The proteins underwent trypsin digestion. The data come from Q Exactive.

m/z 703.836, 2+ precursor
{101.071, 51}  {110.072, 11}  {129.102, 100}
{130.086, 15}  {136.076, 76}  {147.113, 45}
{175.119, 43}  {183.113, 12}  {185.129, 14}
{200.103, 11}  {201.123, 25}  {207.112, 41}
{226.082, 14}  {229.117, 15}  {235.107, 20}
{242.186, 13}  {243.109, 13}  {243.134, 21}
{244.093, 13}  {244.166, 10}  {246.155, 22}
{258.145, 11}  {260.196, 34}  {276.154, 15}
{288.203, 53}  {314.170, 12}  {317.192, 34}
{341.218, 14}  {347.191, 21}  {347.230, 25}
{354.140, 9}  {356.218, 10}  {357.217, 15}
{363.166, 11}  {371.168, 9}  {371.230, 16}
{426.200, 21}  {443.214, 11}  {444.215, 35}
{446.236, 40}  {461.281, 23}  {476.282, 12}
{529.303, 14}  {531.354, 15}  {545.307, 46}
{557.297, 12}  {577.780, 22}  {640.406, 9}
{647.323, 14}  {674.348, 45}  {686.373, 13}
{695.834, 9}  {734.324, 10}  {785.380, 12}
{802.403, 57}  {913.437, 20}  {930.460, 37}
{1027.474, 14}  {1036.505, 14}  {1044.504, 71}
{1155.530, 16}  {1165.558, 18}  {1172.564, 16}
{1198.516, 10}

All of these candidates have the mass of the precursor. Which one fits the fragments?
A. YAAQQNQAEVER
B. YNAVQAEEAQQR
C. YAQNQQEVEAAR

Candidate C, YAQNQQEVEAAR.

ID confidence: 0.99
Identified fragments: 136.076 (immonium Y), 1044.504 (y9), 802.403 (y7), 101.071 (immonium Q), 545.307 (y5), 674.348 (y6), 175.119 (y1), 207.112 (a2), 446.236 (y4), 930.460 (y8), 317.192 (y3), 201.123 (internal EV-CO), 246.155 (y2), 577.780 (y10-H2O^2), 235.107 (b2), 913.437 (y8-NH3), 1155.530 (y10-NH3), 1172.564 (y10), 229.117 (internal EV), 1027.474 (y9-NH3), 243.109 (internal QN), 785.380 (y7-NH3), 200.103 (internal AQ), 363.166 (b3), 371.168 (internal QNQ)